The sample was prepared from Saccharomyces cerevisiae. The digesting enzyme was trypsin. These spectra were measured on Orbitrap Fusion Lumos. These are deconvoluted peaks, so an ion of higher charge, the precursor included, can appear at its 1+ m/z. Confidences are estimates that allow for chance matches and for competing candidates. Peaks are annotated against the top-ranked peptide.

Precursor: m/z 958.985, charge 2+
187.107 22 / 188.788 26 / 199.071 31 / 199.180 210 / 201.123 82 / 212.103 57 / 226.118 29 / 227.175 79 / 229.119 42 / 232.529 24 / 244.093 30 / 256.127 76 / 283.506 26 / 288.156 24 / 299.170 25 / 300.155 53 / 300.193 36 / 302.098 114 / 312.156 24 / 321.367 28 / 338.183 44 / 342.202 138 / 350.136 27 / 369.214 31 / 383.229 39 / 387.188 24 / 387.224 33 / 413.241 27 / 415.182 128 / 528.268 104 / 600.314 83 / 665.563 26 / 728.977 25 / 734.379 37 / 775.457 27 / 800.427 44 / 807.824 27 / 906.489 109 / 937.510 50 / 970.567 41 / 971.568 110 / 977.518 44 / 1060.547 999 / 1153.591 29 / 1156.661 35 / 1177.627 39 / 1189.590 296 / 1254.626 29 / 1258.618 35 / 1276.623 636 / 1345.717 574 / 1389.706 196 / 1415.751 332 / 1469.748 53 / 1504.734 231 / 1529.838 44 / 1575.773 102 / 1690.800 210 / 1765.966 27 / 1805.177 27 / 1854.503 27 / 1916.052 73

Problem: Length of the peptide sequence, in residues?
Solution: Peptide length = 16 residues.

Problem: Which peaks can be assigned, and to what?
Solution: 338.183: y2+ +YR | 600.314: y4+ +YV | 800.427: y6+ +SI | 1060.547: y8+ +PY | 1189.590: y9+ +E | 1276.623: y10+ +S | 1389.706: y11+ +L | 1504.734: y12+ +D | 1575.773: y13+ +A | 1690.800: y14+ +D | 227.175: b2+ +LI | 342.202: b3+ +D | 413.241: b4+ +A | 528.268: b5+ +D | 1258.618: y10-H2O+ | 199.180: a2+ | 201.123: internal-LS | 229.119: internal-ID | 300.155: internal-IDA | 302.098: internal-DAD | 387.188: internal-ADLS | 415.182: internal-IDAD

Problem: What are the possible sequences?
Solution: LIDADLSEPYSIYVYR
P(correct): 99%

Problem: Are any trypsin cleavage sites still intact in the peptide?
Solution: None.